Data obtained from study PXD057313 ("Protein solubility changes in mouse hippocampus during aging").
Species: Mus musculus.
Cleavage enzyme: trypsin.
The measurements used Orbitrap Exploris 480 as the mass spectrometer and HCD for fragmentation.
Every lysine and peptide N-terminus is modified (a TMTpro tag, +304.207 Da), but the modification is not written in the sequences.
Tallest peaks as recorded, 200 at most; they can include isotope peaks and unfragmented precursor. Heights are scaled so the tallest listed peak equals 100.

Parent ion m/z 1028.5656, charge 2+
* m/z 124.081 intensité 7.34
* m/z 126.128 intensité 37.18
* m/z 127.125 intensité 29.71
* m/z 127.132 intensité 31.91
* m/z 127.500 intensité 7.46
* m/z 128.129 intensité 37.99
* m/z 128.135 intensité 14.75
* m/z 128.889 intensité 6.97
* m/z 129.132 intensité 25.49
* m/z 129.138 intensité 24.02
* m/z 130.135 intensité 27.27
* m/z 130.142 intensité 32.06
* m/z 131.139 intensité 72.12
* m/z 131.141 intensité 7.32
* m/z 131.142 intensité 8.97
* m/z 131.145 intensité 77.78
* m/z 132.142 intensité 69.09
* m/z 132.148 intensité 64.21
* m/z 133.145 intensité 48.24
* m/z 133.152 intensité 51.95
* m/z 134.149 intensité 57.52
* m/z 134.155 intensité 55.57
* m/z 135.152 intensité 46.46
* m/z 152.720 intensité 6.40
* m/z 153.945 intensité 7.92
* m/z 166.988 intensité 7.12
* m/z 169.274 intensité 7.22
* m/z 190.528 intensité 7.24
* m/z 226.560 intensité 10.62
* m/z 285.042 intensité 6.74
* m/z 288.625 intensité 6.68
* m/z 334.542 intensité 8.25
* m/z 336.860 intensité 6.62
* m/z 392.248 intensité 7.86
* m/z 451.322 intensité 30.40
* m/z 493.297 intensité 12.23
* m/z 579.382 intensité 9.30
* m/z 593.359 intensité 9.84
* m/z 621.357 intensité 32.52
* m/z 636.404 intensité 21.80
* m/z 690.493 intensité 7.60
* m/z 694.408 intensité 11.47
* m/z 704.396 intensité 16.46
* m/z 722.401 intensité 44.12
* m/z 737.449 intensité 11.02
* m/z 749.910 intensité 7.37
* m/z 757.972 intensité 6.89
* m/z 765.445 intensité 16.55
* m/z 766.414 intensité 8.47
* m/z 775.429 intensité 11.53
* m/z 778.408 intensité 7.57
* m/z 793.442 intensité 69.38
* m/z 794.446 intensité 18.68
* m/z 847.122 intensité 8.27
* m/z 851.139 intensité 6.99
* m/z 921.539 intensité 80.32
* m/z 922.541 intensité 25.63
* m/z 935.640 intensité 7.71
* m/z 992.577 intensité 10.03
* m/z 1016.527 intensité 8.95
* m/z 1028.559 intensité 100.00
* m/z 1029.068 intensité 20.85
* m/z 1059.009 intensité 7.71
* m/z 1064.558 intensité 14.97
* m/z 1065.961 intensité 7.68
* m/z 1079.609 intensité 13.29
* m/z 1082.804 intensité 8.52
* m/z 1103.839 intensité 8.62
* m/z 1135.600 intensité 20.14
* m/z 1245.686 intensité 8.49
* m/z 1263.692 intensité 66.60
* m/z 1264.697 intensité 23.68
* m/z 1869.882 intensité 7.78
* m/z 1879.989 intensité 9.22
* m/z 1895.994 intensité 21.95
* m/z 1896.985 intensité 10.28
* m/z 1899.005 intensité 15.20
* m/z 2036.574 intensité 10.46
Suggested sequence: STQTAPSSAPSTGQK (prob. 99%)
Modified residues: only the fixed ones | Elemental formula: C74[13C]14H148N20[15N]4O31 | Monoisotopic mass: 2055.1093 Da | Error: +3.6 ppm | Backbone bonds with an ion: 12 of 14 | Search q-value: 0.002 | Source protein: Nuclear pore complex protein Nup214 (Nup214, Q80U93) | Species: Mus musculus
Peak assignments: 126.128 (reporter); 127.125 (reporter); 127.132 (reporter); 128.129 (reporter); 128.135 (reporter); 129.132 (reporter); 129.138 (reporter); 130.135 (reporter); 130.142 (reporter); 131.139 (reporter); 131.141 (reporter); 131.142 (reporter); 131.145 (reporter); 132.142 (reporter); 132.148 (reporter); 133.145 (reporter); 133.152 (reporter); 134.149 (reporter); 134.155 (reporter); 135.152 (reporter); 392.248 (b(1)); 451.322 (y(1)); 493.297 (b(2)); 579.382 (y(2)); 593.359 (a(3)); 621.357 (b(3)); 636.404 (y(3)); 694.408 (a(4)); 704.396 (b(4)-H2O); 722.401 (b(4)); 737.449 (y(4)); 765.445 (a(5)); 775.429 (b(5)-H2O); 793.442 (b(5)); 794.446 (b(5) iso1); 921.539 (y(6)); 922.541 (y(6) iso1); 992.577 (y(7)); 1064.558 (b(8)); 1079.609 (y(8)); 1135.600 (b(9)); 1245.686 (y(10)-H2O); 1263.692 (y(10)); 1264.697 (y(10) iso1)